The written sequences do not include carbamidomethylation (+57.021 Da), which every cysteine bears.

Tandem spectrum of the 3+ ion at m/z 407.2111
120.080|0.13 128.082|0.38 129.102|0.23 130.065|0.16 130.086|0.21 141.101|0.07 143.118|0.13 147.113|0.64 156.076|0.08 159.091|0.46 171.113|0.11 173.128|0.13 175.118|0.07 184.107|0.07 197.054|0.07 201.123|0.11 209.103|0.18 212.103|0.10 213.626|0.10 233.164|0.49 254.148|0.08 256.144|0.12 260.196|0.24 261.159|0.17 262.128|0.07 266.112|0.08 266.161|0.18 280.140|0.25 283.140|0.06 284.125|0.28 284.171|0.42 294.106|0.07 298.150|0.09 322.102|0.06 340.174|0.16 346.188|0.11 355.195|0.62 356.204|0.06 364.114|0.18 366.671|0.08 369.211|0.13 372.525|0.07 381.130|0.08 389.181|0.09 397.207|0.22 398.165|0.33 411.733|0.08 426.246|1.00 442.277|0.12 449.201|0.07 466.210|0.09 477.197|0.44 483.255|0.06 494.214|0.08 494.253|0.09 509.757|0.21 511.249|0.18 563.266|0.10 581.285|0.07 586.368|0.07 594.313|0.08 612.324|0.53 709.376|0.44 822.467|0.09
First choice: NPADLPWAAHK
Conf.: 99%
Alternative assignments: nothing close
Mods: none; Chemical formula: C56H82N16O15; Monoisotopic mass: 1218.6146 Da; Precursor neutral mass: 1218.611 Da; Residues whose order the peaks leave open: N1-P2
Explained peaks: 129.102 is y1-18; 130.086 is y1-17; 147.113 is y1; 159.091 is W immonium; 184.107 is a2; 209.103 is internal AH; 212.103 is b2; 213.626 is y4(2+); 266.112 is b3-17; 266.161 is y2-18; 280.140 is internal AAH; 283.140 is b3; 284.125 is internal PAD; 284.171 is y2; 298.150 is y5-17(2+); 355.195 is y6(2+); 397.207 is internal PADL; 398.165 is b4; 411.733 is y7(2+); 426.246 is y4; 483.255 is a5; 511.249 is b5; 612.324 is y5; 709.376 is y6; 822.467 is y7

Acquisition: Digested with trypsin. Tandem mass spectra were obtained on LTQ Orbitrap Elite by means of HCD fragmentation.